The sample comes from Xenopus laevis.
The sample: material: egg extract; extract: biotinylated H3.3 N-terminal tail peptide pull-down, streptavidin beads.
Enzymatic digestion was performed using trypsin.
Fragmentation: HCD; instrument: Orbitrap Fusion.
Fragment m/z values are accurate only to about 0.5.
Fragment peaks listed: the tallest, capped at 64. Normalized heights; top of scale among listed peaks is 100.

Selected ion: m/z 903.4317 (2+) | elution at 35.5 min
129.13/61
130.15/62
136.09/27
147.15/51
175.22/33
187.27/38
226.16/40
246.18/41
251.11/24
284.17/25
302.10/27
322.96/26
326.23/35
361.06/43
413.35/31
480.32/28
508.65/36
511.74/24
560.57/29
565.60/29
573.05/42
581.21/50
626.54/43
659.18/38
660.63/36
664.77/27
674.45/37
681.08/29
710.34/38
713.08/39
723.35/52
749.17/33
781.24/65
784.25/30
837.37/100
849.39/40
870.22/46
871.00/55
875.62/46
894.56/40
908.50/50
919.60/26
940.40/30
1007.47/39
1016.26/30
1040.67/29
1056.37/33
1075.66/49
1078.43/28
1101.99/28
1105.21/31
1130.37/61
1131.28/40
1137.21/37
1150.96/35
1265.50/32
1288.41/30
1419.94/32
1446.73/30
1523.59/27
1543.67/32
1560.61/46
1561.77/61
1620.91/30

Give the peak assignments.
mz,ion
129.13,b2
147.15,y1
246.18,y2
361.06,y3
480.32,b6-H2O
626.54,b7
723.35,b8-H2O or b13++
894.56,precursor-H2O++
919.60,y7-H2O
1130.37,b11
1131.28,b11 isotope
1560.61,b14

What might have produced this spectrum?
AGVRGGQDQFNWEDVK [high, 99%]

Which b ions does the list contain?
b2, b7, b11 and b14.